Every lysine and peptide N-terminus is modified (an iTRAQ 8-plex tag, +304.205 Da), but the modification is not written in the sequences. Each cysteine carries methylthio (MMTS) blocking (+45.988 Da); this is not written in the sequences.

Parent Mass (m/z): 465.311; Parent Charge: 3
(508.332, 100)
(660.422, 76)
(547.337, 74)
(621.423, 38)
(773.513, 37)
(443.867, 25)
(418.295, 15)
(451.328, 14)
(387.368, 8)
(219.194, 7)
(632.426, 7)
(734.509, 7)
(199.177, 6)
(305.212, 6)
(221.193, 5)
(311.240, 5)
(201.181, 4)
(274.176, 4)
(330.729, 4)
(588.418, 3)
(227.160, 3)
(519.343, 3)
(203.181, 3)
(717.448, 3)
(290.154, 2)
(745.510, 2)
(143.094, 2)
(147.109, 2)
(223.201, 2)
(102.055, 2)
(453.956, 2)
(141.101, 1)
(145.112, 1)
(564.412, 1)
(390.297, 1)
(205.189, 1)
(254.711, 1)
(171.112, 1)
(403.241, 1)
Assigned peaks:
ion	m/z
y1	451.328
y2	508.332
y3	621.423
y4	734.509
b1	418.295
b2	547.337
b3	660.422
b4	773.513
a1	390.297
a2	519.343
a3	632.426
a4	745.510
int. LG	171.112
E immonium	102.055
intact tag	305.212
Best candidate: IEILLGK
Chance of being right: 98%
Mods: only the fixed ones
Intensity explained: 79%
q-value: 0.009
Measured neutral mass: 1392.911 Da
Residues whose order the peaks leave open: none

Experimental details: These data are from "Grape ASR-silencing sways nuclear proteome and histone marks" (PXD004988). The biological material was derived from Vitis vinifera. Sample details: strain: 41B embryogenic cell line; material: nuclei of embryogenic suspension cells; medium: half-strength MS medium with glycerol, maltose and naphthoxyacetic acid; extract: NaCl fraction (nucleosolic proteins); itraq mix: wild type (4 channels) and VvMSA-RNAi (4 channels). Digestion: trypsin. The mass spectrometer used for acquisition was LTQ Orbitrap Velos.